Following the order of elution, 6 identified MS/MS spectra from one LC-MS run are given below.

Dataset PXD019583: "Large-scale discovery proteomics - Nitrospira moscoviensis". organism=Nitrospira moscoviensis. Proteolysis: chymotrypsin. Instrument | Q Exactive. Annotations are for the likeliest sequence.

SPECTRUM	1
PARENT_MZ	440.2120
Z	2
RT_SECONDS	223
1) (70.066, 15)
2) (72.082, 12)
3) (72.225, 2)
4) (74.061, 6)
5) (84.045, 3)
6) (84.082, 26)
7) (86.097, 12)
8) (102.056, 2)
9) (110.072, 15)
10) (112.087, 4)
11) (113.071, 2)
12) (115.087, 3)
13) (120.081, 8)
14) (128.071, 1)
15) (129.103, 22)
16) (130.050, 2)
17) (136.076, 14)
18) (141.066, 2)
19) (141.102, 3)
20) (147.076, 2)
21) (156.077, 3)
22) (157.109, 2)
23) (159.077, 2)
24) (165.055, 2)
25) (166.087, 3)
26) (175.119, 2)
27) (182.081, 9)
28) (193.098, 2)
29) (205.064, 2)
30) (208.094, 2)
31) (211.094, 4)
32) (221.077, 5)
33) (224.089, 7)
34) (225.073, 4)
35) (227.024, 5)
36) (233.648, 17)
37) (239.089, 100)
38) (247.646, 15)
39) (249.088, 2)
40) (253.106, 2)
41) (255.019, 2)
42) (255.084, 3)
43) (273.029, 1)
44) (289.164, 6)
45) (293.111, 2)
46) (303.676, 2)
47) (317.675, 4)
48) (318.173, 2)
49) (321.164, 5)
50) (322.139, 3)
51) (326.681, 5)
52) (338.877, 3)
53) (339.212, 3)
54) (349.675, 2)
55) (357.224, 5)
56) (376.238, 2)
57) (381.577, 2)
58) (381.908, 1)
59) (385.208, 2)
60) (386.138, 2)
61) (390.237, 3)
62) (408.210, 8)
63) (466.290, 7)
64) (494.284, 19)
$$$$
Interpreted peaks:
* 182.081 = y1 +Y
* 386.138 = y3 +M(+15.99)G
* 357.224 = b3 +RLS
* 494.284 = b4 +H
* 247.646 = b4 2+
* 321.164 = b5 2+ +M(+15.99)
* 349.675 = b6 2+ +G
* 322.139 = y3-CH4SO
* 339.212 = b3-H2O
* 466.290 = a4
* 408.210 = prec-CH4SO 2+
* 86.097 = L/I immonium
* 110.072 = H immonium
* 112.087 = R-NH3 immonium
* 136.076 = Y immonium
Leading candidate: RLSHM(+15.99)GY, probability 0.85

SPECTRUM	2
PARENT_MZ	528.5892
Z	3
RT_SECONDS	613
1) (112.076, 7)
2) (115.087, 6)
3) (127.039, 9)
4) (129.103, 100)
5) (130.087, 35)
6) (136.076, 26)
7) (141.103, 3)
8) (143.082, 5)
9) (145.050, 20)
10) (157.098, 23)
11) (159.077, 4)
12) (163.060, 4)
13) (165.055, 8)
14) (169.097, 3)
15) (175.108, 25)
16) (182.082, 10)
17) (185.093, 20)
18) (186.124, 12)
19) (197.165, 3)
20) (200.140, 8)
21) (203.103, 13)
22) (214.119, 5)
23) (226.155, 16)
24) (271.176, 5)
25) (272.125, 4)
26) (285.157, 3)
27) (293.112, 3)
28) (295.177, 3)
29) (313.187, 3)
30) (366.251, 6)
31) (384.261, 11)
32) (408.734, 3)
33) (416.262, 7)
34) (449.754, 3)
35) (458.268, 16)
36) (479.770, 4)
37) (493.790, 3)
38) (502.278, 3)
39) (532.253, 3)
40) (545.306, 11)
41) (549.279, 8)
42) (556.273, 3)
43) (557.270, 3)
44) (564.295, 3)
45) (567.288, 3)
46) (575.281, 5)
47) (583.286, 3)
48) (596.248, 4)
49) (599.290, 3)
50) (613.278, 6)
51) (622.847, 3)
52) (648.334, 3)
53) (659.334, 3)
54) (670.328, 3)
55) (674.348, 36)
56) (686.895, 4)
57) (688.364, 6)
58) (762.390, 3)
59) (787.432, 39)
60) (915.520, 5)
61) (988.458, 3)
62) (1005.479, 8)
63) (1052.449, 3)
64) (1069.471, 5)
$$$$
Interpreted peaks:
* 182.082 = y1 +Y
* 613.278 = y4 +RM(+15.99)Q
* 1069.471 = y9
* 599.290 = y10 2+ +K
* 203.103 = b2 +TT
* 564.295 = b11 2+
* 293.112 = y2-NH3
* 549.279 = y4-CH4SO
* 596.248 = y4-NH3
* 762.390 = y6-CH4SO
* 1005.479 = y9-CH4SO
* 1052.449 = y9-NH3
* 567.288 = y10-CH4SO 2+
* 185.093 = b2-H2O
* 272.125 = b3-H2O
* 175.108 = a2
* 295.177 = internal SPK-H2O
* 313.187 = internal SPK
* 583.286 = internal PKGADN
* 136.076 = Y immonium
Leading candidate: TTSPKGADNVRM(+15.99)QY, probability 0.90

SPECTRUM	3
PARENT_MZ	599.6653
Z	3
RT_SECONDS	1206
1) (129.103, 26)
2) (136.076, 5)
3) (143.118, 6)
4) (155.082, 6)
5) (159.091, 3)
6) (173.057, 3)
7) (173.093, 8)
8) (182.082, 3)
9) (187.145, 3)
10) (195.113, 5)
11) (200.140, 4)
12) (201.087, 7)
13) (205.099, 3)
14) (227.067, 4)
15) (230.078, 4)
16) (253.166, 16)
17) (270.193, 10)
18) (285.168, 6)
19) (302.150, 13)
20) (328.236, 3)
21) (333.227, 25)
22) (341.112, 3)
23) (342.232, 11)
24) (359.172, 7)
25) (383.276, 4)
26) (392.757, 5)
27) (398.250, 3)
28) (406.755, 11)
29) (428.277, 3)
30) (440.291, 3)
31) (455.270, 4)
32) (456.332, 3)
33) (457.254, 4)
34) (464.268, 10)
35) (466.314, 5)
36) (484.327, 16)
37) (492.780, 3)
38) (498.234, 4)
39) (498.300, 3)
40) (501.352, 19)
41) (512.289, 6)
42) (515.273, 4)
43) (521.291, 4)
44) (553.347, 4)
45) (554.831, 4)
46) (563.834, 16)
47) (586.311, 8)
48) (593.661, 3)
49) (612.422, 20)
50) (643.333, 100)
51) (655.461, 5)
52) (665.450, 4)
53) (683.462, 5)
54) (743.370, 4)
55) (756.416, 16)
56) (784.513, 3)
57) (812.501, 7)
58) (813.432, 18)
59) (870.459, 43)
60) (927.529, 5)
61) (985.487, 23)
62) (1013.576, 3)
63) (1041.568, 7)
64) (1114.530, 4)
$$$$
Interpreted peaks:
* 205.099 = y1 +W
* 302.150 = y2 +P
* 359.172 = y3 +G
* 515.273 = y4 +R
* 586.311 = y5 +A
* 643.333 = y6 +G
* 756.416 = y7 +I
* 813.432 = y8 +G
* 870.459 = y9 +G
* 985.487 = y10 +D
* 1114.530 = y11 +E
* 270.193 = b2 +IR
* 383.276 = b3 +I
* 484.327 = b4 +T
* 612.422 = b5 +K
* 683.462 = b6 +A
* 342.232 = b6 2+
* 812.501 = b7 +E
* 406.755 = b7 2+
* 927.529 = b8 +D
* 464.268 = b8 2+
* 492.780 = b9 2+ +G
* 1041.568 = b10 +G
* 521.291 = b10 2+
* 253.166 = b2-NH3
* 466.314 = b4-H2O
* 665.450 = b6-H2O
* 333.227 = b6-H2O 2+
* 512.289 = b10-H2O 2+
* 456.332 = a4
* 655.461 = a6
* 1013.576 = a10
* 593.661 = prec-H2O 3+
* 155.082 = internal GP
* 173.057 = internal DG
* 173.093 = internal AE-CO
* 200.140 = internal KA
* 201.087 = internal AE
* 230.078 = internal DGG
* 285.168 = internal GAR
* 398.250 = internal IGAR
* 159.091 = W immonium
Leading candidate: IRITKAEDGGIGARGPW, probability 0.99

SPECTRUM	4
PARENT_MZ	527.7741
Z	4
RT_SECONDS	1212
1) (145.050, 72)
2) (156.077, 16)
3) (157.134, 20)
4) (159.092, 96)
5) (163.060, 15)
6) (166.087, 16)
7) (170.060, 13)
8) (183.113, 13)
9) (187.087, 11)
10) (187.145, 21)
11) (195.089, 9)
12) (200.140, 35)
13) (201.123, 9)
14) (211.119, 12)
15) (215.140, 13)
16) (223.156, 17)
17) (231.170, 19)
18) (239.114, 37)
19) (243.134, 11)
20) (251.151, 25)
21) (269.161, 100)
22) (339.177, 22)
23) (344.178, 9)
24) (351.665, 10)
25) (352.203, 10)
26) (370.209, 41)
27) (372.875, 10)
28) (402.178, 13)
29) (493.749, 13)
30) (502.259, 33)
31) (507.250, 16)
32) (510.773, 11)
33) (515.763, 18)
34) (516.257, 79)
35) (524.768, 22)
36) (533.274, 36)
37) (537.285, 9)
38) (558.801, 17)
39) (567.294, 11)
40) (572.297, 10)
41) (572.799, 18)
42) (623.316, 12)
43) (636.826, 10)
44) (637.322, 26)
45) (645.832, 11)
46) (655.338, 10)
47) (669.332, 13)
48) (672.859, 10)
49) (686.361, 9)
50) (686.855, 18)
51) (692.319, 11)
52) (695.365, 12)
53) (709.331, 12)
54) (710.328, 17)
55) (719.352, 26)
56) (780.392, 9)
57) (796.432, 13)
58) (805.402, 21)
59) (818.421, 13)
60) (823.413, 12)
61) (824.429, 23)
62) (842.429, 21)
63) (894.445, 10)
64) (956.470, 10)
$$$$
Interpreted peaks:
* 269.161 = y2 +HL
* 370.209 = y3 +T
* 533.274 = y4 +Y
* 719.352 = y5 +W
* 818.421 = y6 +V
* 524.768 = b9 2+
* 645.832 = b11 2+ +IE
* 695.365 = b12 2+ +V
* 251.151 = y2-H2O
* 339.177 = b3-NH3
* 537.285 = b5-NH3
* 894.445 = b8-NH3
* 515.763 = b9-H2O 2+
* 516.257 = b9-NH3 2+
* 572.799 = b10-NH3 2+
* 636.826 = b11-H2O 2+
* 637.322 = b11-NH3 2+
* 686.361 = b12-H2O 2+
* 686.855 = b12-NH3 2+
* 211.119 = internal TH-CO
* 215.140 = internal IE-CO
* 239.114 = internal TH
* 243.134 = internal IE
* 402.178 = internal YTH
* 159.092 = W immonium
Leading candidate: QARPTKNDHIEVWYTHL, probability 0.90

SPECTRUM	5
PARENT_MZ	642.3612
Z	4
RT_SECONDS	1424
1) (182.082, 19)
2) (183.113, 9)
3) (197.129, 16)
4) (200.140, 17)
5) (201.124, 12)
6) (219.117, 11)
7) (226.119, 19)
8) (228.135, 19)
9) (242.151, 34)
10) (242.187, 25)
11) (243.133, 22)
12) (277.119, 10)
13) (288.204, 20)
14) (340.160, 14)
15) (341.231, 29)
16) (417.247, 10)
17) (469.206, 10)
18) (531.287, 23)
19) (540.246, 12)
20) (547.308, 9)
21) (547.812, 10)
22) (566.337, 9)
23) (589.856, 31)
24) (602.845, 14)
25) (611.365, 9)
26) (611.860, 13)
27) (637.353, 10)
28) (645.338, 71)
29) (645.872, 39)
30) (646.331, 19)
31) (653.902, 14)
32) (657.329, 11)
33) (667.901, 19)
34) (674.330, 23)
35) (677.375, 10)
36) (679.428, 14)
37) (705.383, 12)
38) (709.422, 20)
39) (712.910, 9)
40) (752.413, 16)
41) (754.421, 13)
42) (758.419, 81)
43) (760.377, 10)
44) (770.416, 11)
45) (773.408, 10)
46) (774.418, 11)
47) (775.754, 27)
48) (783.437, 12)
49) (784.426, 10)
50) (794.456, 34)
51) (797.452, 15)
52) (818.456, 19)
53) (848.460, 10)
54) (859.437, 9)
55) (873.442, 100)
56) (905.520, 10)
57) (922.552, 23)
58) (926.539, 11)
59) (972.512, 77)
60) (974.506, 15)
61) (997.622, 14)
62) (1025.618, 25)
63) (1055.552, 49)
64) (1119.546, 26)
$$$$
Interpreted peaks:
* 288.204 = y2 +RL
* 417.247 = y3 +E
* 531.287 = y4 +N
* 645.338 = y5 +N
* 758.419 = y6 +L
* 873.442 = y7 +D
* 972.512 = y8 +V
* 1119.546 = y9 +M(+15.99)
* 775.754 = y20 3+
* 818.456 = y21 3+ +K
* 242.187 = b2 +IK
* 667.901 = b12 2+
* 1055.552 = y9-CH4SO
* 341.231 = internal ALR
Leading candidate: IKALRPQIDKGNIM(+15.99)VDLNNERL, probability 0.98

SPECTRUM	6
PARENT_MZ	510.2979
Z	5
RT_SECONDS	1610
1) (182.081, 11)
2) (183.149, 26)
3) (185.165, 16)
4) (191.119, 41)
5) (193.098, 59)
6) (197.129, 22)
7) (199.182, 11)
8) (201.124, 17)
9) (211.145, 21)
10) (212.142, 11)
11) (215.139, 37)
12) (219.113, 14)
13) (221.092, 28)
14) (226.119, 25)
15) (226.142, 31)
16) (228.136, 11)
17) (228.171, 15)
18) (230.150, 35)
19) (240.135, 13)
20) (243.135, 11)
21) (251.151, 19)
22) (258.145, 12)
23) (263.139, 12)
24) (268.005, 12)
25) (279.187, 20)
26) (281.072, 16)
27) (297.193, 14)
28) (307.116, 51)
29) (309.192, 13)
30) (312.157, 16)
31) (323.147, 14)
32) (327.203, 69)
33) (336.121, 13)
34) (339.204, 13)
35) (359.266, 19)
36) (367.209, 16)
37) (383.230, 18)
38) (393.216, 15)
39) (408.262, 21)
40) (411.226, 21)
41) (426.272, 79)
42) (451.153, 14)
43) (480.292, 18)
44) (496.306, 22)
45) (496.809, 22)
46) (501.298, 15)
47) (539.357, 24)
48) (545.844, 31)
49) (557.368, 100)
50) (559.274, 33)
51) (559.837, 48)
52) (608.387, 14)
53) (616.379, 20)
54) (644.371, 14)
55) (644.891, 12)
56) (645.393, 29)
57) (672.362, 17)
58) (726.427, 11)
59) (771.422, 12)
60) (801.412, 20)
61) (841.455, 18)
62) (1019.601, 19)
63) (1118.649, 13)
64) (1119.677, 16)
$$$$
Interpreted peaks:
* 359.266 = y3 +KVL
* 557.368 = y5 +PT
* 279.187 = y5 2+
* 230.150 = b2 +KT
* 367.209 = b3 +H
* 480.292 = b4 +L
* 608.387 = b5 +K
* 1019.601 = b10
* 559.837 = b11 2+ +V
* 616.379 = b12 2+ +I
* 644.891 = b13 2+ +G
* 726.427 = b14 2+ +Y
* 841.455 = b16 2+ +DD
* 539.357 = y5-H2O
* 212.142 = b2-H2O
* 501.298 = b10-H2O 2+
* 240.135 = internal TGV-H2O
* 258.145 = internal TGV
* 309.192 = internal PTK-H2O
* 312.157 = internal DPV
* 327.203 = internal PTK
* 336.121 = internal GYD
* 426.272 = internal PTKV
Leading candidate: KTHLKGPTGVVIGYDDPVLPTKVL, probability 0.99